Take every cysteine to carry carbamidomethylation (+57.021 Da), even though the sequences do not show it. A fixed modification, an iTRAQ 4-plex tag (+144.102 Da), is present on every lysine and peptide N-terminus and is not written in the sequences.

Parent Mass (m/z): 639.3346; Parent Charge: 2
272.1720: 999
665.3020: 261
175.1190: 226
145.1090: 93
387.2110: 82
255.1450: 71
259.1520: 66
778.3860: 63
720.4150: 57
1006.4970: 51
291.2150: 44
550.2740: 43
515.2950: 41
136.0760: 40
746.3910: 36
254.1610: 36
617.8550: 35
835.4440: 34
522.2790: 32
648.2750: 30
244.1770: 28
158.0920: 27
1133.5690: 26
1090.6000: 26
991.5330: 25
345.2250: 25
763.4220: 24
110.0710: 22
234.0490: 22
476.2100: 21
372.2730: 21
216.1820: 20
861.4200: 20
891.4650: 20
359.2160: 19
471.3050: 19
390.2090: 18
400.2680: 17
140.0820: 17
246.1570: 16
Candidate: NQYDILDPR, very high
Chemical formula: C53[13C]3H88N15[15N]O18; Monoisotopic mass: 1276.6534 Da; Bonds covered: 8 of 8; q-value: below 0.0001; Source protein: Dynein axonemal heavy chain 8 (Dnah8, Q91XQ0); Location: 653-661; Observed mass: 1276.655 Da
Fragment matches:
272.1720,y2+
665.3020,b4+
175.1190,y1+
145.1090,whole tag
387.2110,b2+
255.1450,y2-NH3+
259.1520,b1+
778.3860,b5+
1006.4970,b7+
550.2740,b3+
136.0760,Imm-Y
254.1610,y2-H2O+
522.2790,a3+
648.2750,b4-NH3+
158.0920,y1-NH3+
891.4650,b6+
359.2160,a2+

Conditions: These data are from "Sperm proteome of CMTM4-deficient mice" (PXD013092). The analysed material came from Mus musculus. Experimental condition: material: sperm; itraq mix: Cmtm4 knockout and wild type. The proteins were cleaved with trypsin. The data come from Q Exactive.